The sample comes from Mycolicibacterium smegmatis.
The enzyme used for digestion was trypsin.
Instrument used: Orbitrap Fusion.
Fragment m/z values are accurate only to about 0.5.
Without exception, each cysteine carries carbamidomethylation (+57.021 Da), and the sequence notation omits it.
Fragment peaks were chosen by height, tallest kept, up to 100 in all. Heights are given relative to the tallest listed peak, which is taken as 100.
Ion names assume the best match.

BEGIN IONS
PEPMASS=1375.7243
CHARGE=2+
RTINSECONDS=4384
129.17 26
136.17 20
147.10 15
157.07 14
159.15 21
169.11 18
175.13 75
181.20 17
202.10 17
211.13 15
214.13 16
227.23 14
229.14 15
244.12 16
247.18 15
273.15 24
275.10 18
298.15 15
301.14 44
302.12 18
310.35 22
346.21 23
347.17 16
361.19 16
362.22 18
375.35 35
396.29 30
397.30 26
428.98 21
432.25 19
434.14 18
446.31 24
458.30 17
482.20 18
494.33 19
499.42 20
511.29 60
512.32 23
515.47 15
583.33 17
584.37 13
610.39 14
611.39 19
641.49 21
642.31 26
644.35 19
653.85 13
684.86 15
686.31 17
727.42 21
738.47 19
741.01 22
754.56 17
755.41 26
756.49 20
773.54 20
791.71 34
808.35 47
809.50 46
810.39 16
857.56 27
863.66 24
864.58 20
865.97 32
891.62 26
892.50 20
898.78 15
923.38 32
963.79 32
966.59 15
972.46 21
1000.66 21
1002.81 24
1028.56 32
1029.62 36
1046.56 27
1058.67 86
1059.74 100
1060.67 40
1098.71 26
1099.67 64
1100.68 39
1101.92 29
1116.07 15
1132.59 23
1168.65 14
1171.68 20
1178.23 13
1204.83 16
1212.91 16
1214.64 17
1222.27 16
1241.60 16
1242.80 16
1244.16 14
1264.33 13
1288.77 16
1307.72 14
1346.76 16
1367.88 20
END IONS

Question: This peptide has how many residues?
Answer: The peptide has 25 residues.

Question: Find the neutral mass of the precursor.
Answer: Neutral mass = 2 × (m/z − 1.00728) = 2749.434 Da.

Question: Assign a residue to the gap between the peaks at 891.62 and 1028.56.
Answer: The interval measures 136.94 and matches histidine (H), residue mass 137.06.

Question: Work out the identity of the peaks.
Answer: 147.10 y1+ +K; 511.29 y4+ +NSY; 610.39 y5+ +V; 808.35 y7+ +PT; 1241.60 y11+; 301.14 b2+ +HY; 641.49 b6+; 754.56 b7+ +L; 891.62 b8+ +H; 1028.56 b9+ +H; 1099.67 b10+ +A; 129.17 y1-H2O+; 396.29 b3-H2O+; 273.15 a2+; 1000.66 a9+; 1168.65 a11+; 136.17 immonium Y; 512.32 y4+ iso1; 1100.68 b10+ iso1

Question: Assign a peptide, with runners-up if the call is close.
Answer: HYIGGILHHAPSLLAFTNPTVNSYK
Probability correct: 99%
Lower-ranked matches: none close

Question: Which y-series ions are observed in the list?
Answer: y1, y4, y5, y7 and y11.

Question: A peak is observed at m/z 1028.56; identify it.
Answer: m/z: 1028.56 | Ion: b9+ | Description: the first 9 residues (HYIGGILHH), charge 1+

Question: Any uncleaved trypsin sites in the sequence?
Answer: It has none.